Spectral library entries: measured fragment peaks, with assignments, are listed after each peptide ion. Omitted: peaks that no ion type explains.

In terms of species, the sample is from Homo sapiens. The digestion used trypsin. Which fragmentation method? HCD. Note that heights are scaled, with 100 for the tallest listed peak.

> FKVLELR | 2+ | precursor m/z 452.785
• 120.0812 → 13 = Imm-F;
• 158.0930 → 2 = y1-NH3;
• 175.1191 → 9 = y1;
• 185.1657 → 1 = int VL-CO;
• 213.1604 → 1 = int VL;
• 259.1447 → 3 = b2-NH3;
• 271.1779 → 3 = y2-NH3;
• 276.1709 → 19 = b2;
• 288.2032 → 24 = y2;
• 342.2043 → 1 = int VLE;
• 357.2299 → 3 = b3-H2O;
• 370.7374 → 4 = y6-NH3²⁺;
• 375.2397 → 10 = b3;
• 379.2508 → 13 = y6²⁺;
• 417.2464 → 7 = y3;
• 530.3309 → 40 = y4;
• 629.3984 → 100 = y5;
• 757.4902 → 7 = y6
Conf.: high

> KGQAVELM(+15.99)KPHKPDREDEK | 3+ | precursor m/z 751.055
• 110.0720 → 2 = Imm-H;
• 129.1029 → 49 = y1-H2O;
• 147.1126 → 3 = y1;
• 186.0879 → 6 = int GQ;
• 186.1238 → 8 = b2;
• 235.1198 → 6 = int PH;
• 257.1250 → 7 = int GQA;
• 258.1462 → 14 = y2-H2O;
• 266.1612 → 3 = int HK;
• 276.1555 → 16 = y2;
• 297.1578 → 4 = b3-NH3;
• 300.1559 → 3 = int AVE;
• 314.1841 → 3 = b3;
• 357.2256 → 4 = a4;
• 368.1952 → 5 = b4-NH3;
• 385.2202 → 6 = b4;
• 456.2968 → 5 = a5;
• 484.2900 → 14 = b5;
• 613.3367 → 5 = b6;
• 618.3340 → 7 = b11²⁺;
• 625.8110 → 17 = y10²⁺;
• 626.3111 → 21 = y10²⁺+i;
• 673.8784 → 6 = b12-NH3²⁺;
• 676.3306 → 12 = y5;
• 681.3557 → 11 = y11-NH3²⁺;
• 682.3818 → 16 = b12²⁺;
• 682.8809 → 18 = b12²⁺+i;
• 689.8577 → 5 = y11²⁺;
• 708.3589 → 41 = y18³⁺;
• 708.6935 → 74 = y18³⁺+i;
• 729.7221 → 100 = precursor-CH4SO³⁺;
• 745.0524 → 32 = precursor-H2O³⁺;
• 745.3865 → 78 = precursor-NH3³⁺;
• 763.3847 → 7 = y12²⁺;
• 819.9182 → 7 = y13²⁺;
• 875.9423 → 7 = y14-NH3²⁺;
• 884.4395 → 21 = y14²⁺;
• 888.4082 → 60 = y7;
• 901.9792 → 14 = y15-CH4SO²⁺;
• 933.9850 → 23 = y15²⁺;
• 969.4948 → 17 = y16²⁺;
• 988.5030 → 24 = b17²⁺;
• 998.5015 → 5 = y8-H2O;
• 1001.5378 → 14 = b9;
• 1016.5054 → 16 = y8;
• 1030.0314 → 21 = y18-CH4SO²⁺;
• 1053.5194 → 7 = y18-NH3²⁺;
• 1062.0413 → 37 = y18²⁺;
• 1250.6167 → 22 = y10
Conf.: fairly high

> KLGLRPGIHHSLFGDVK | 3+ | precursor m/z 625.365
• 129.1024 → 73 = y1-H2O;
• 130.0864 → 21 = y1-NH3;
• 147.1129 → 38 = y1;
• 225.0982 → 4 = int HS;
• 228.1707 → 8 = y2-H2O;
• 242.1863 → 4 = b2;
• 246.1813 → 77 = y2;
• 320.1241 → 4 = int FGD;
• 418.2300 → 5 = y4;
• 442.7357 → 4 = y8-H2O²⁺;
• 451.7408 → 15 = y8²⁺;
• 486.8097 → 9 = b9²⁺;
• 520.2709 → 3 = y9²⁺;
• 555.3379 → 15 = b10²⁺;
• 565.2992 → 8 = y5;
• 568.3930 → 5 = b5;
• 589.8492 → 5 = b11-H2O²⁺;
• 598.8545 → 12 = b11²⁺;
• 619.3599 → 9 = precursor-H2O³⁺;
• 619.6904 → 20 = precursor-NH3³⁺;
• 646.3903 → 5 = b12-H2O²⁺;
• 655.3976 → 8 = b12²⁺;
• 678.3826 → 7 = y6;
• 728.9306 → 7 = b13²⁺;
• 757.4430 → 3 = b14²⁺;
• 765.4152 → 26 = y7;
• 805.9509 → 16 = b15-H2O²⁺;
• 806.4471 → 23 = b15-NH3²⁺;
• 807.5573 → 6 = a8;
• 814.9551 → 100 = b15²⁺;
• 816.9529 → 34 = y15²⁺;
• 835.5524 → 10 = b8;
• 864.4901 → 15 = b16²⁺;
• 873.4953 → 29 = y16²⁺;
• 902.4750 → 11 = y8;
• 944.6160 → 8 = a9;
• 955.5875 → 6 = b9-NH3;
• 972.6113 → 33 = b9;
• 1109.6754 → 3 = b10
Conf.: high

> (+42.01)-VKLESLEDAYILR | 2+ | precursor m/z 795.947
• 136.0767 → 3 = Imm-Y;
• 175.1199 → 11 = y1;
• 201.1234 → 2 = int SL;
• 242.1871 → 3 = a2;
• 243.1336 → 2 = int LE;
• 253.1571 → 9 = b2-NH3;
• 270.1834 → 67 = b2;
• 288.2052 → 4 = y2;
• 383.2696 → 18 = b3;
• 401.2914 → 5 = y3;
• 512.3072 → 3 = b4;
• 635.3930 → 27 = y5;
• 750.4139 → 18 = y6;
• 786.9451 → 3 = precursor-H2O²⁺;
• 879.4613 → 23 = y7;
• 992.5481 → 19 = y8;
• 1079.5782 → 43 = y9;
• 1190.6179 → 12 = y10-H2O;
• 1208.6250 → 47 = y10;
• 1321.7085 → 100 = y11
Conf.: high

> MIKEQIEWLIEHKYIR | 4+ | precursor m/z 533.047
• 110.0719 → 5 = Imm-H;
• 136.0756 → 10 = Imm-Y;
• 159.0922 → 37 = Imm-W;
• 175.1195 → 33 = y1;
• 215.1380 → 6 = int IE-CO;
• 217.1375 → 66 = a2;
• 242.1851 → 6 = int IK;
• 243.1338 → 8 = int IE;
• 245.1325 → 7 = b2;
• 258.1088 → 11 = int EQ;
• 272.1759 → 20 = int WL-CO;
• 298.1168 → 7 = int EW-H2O;
• 300.1702 → 7 = int WL;
• 316.1304 → 11 = int EW;
• 358.7140 → 46 = y5²⁺;
• 414.2303 → 13 = y6-H2O²⁺;
• 451.2661 → 36 = y3;
• 479.7762 → 26 = y7²⁺;
• 484.2543 → 6 = b4-H2O;
• 536.3203 → 71 = y8²⁺;
• 579.3605 → 42 = y4;
• 629.0162 → 37 = y14³⁺;
• 629.3584 → 100 = y9²⁺;
• 630.3372 → 34 = b5;
• 684.8721 → 10 = y10-H2O²⁺;
• 685.3765 → 30 = y10-NH3²⁺;
• 693.8846 → 33 = y10²⁺;
• 716.4212 → 57 = y5;
• 750.4210 → 9 = y11²⁺;
• 814.4442 → 9 = y12²⁺;
• 845.4633 → 51 = y6;
• 872.4589 → 9 = b7;
• 878.9646 → 13 = y13²⁺;
• 958.5526 → 46 = y7
Conf.: high